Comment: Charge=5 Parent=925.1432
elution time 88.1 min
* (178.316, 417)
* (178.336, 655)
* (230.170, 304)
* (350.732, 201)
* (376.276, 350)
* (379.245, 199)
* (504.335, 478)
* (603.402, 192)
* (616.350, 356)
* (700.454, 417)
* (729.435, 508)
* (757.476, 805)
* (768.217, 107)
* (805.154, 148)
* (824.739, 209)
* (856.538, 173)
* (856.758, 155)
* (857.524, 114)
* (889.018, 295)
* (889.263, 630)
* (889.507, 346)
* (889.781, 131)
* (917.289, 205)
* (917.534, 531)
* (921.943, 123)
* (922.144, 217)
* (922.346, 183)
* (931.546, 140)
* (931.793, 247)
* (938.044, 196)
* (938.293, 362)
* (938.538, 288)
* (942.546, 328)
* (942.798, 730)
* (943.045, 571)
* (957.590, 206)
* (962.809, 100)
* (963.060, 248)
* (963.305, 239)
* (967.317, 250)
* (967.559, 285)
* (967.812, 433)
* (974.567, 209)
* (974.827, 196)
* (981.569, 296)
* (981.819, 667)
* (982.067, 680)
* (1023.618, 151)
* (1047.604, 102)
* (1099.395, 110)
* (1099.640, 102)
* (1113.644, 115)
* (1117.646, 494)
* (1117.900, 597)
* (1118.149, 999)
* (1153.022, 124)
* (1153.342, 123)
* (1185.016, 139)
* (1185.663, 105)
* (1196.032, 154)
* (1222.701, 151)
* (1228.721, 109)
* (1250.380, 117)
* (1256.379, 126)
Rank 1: [+229.1629]-SLGEIPIVESEIK[+229.1629]K[+229.1629]EAGELK[+229.1629]PEEEITVGPVQK[+229.1629] - good, 90%
Modifications: a TMT 6/10/11-plex tag on the N-terminus, a TMT 6/10/11-plex tag on K13, a TMT 6/10/11-plex tag on K14, a TMT 6/10/11-plex tag on K20 and a TMT 6/10/11-plex tag on K32; Error: -1.3 ppm; Matched intensity: 22%; Bonds covered: 9 of 31; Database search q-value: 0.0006; Protein match: Coatomer subunit beta (COPB1, P53618); Taxon: Homo sapiens; Precursor neutral mass: 4620.680 Da; Order not fixed by the main ion series: S1-E4, P6-I25
Marked peaks: 230.170 tag ion, 350.732 y4^2+, 376.276 y1, 379.245 y5^2+, 504.335 y2, 603.402 y3, 616.350 b4, 700.454 y4, 729.435 b5, 757.476 y5, 856.538 y6, 957.590 y7

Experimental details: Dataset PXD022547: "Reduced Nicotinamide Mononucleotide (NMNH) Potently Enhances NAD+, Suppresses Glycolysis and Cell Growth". Source organism: Homo sapiens. Recorded for this sample: material: cultured cells. The protease used was trypsin. Measured on Orbitrap Fusion Lumos (HCD).